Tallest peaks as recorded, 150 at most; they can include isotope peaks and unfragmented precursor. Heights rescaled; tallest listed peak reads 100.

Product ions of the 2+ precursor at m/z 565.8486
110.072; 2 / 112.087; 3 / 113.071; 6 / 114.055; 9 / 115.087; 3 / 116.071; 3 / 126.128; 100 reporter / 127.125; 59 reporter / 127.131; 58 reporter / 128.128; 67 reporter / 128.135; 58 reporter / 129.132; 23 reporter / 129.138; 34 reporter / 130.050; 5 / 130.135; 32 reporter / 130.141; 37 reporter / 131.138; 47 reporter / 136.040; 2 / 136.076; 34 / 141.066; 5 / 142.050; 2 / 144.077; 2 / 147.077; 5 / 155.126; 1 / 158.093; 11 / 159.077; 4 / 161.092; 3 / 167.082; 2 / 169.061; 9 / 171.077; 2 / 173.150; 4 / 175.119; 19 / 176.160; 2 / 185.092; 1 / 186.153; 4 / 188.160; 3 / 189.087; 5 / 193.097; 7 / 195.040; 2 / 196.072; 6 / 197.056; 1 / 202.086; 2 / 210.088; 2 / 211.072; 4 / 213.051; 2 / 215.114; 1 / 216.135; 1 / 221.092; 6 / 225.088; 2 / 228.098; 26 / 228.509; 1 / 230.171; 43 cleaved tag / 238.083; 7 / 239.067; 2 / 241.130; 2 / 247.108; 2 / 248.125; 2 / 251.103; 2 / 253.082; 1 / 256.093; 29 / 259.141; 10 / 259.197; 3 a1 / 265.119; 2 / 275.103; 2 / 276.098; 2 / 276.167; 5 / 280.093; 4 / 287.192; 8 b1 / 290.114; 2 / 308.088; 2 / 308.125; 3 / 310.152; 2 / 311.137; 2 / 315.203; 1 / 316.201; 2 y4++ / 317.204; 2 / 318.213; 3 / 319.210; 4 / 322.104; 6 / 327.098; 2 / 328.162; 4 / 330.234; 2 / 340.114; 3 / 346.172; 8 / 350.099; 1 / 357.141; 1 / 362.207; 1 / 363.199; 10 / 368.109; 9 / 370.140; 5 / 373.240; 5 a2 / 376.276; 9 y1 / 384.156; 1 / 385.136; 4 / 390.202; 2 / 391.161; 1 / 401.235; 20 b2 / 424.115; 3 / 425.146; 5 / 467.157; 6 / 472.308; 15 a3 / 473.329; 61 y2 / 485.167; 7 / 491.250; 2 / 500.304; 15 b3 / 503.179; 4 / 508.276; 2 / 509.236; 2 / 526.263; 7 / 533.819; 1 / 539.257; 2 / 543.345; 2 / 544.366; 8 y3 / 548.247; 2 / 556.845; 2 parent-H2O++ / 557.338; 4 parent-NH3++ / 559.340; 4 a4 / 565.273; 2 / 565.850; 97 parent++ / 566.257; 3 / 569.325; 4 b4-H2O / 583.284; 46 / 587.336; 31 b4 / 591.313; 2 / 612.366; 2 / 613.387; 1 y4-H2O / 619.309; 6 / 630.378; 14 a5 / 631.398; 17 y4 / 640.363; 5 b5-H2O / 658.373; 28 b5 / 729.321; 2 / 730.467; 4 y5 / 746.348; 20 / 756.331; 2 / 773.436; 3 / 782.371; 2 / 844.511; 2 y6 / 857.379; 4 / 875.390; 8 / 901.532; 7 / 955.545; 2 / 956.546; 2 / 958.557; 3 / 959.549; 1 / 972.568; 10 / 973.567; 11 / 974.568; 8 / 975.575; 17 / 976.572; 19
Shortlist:
  [TMT6plex]-GNVSAPK[TMT6plex]: 99%
Calculated monoisotopic mass: 1129.6861 Da | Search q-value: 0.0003 | Observed mass: 1129.683 Da

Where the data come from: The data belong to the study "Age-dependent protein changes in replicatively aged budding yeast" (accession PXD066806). Sample: Saccharomyces cerevisiae. Conditions of this sample: strain: BY4743 (diploid); material: isolated nuclei. The protein sample was treated with trypsin for digestion. The instrument in this experiment was Q Exactive.